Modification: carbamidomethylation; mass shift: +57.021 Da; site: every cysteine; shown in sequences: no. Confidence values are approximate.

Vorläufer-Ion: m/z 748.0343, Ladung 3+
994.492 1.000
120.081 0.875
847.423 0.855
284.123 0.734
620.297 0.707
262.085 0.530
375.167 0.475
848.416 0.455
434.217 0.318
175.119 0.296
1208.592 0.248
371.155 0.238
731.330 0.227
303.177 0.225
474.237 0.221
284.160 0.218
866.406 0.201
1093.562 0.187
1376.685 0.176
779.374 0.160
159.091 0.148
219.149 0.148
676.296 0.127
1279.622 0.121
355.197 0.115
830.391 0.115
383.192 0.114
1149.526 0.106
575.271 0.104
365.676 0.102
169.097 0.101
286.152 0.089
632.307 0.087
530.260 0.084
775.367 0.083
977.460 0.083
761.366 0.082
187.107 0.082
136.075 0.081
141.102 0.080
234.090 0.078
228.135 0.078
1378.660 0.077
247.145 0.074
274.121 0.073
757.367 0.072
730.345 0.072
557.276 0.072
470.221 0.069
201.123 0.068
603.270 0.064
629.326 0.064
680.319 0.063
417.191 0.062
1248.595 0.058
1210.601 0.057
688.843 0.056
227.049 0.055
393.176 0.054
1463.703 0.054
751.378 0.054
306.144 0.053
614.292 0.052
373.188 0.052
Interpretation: TCLVTGFSPADVFVQWMQR (confidence 0.99)
Molecular formula: C101H152N26O28S2; Theoretical neutral mass: 2241.0711 Da; Precursor mass error: +4.5 ppm; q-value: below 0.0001; Measured neutral mass: 2241.081 Da; Peptide ends: one end was not made by the enzyme; Stretches of unproven order: T1-C2, T5-G6, V14-Q15
Peak annotations: imm. F (120.081); int PA-CO (141.102); imm. W (159.091); int PA (169.097); y1+ (175.119); int VT (201.123); int VF-CO (219.149); int VQ (228.135); a2+ (234.090); int VF (247.145); b2+ (262.085); int CL (274.121); int PAD (284.123); y2-NH3+ (286.152); y2+ (303.177); int TGF (306.144); int SPAD (371.155); int CLV (373.188); b3+ (375.167); int PADV (383.192); int TGFS (393.176); y3-NH3+ (417.191); y3+ (434.217); b4+ (474.237); int PADVF (530.260); b5-H2O+ (557.276); y4-NH3+ (603.270); b6-H2O+ (614.292); y4+ (620.297); int PADVFV (629.326); b6+ (632.307); y11++ (688.843); y5-NH3+ (731.330); a7+ (751.378); b7-H2O+ (761.366); b7+ (779.374); y6-NH3+ (830.391); y6+ (847.423); b8+ (866.406); y7-NH3+ (977.460); y7+ (994.492); y8+ (1093.562); b11+ (1149.526); y9+ (1208.592); b12+ (1248.595); y10+ (1279.622); y11+ (1376.685); y12+ (1463.703)

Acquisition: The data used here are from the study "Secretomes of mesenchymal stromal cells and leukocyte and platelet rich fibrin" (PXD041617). Sample from Homo sapiens. Sample conditions: material: L-PRF conditioned medium; extract: conditioned medium, 3 kDa ultrafiltration. Proteolytic enzyme: trypsin. The measurements used LTQ Orbitrap Elite as the mass spectrometer and HCD for fragmentation.